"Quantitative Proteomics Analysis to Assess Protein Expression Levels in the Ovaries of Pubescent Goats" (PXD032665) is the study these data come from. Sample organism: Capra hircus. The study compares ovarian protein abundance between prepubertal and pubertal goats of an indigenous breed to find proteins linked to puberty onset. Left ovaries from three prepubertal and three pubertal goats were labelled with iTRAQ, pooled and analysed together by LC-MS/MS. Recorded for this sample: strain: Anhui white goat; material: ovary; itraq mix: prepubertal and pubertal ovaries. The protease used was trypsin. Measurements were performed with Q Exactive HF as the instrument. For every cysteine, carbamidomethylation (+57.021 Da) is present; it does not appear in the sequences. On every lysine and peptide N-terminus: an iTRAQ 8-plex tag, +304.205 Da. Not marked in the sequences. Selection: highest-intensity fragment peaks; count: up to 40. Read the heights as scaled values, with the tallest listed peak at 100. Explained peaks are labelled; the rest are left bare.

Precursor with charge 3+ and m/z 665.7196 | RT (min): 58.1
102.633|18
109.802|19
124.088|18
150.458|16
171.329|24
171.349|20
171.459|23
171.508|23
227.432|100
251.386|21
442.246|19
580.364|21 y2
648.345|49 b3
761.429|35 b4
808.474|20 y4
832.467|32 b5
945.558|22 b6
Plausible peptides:
* LDDLALLEDLEK - almost certain, 99%
PTMs: only the fixed ones
Elemental formula: C75[13C]14H151N19[15N]2O29
Share of listed intensity explained: 37%
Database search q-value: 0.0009
Observed mass: 1994.137 Da
Stretches of unproven order: L1-D3, L7-E8, D9-L10, E11-K12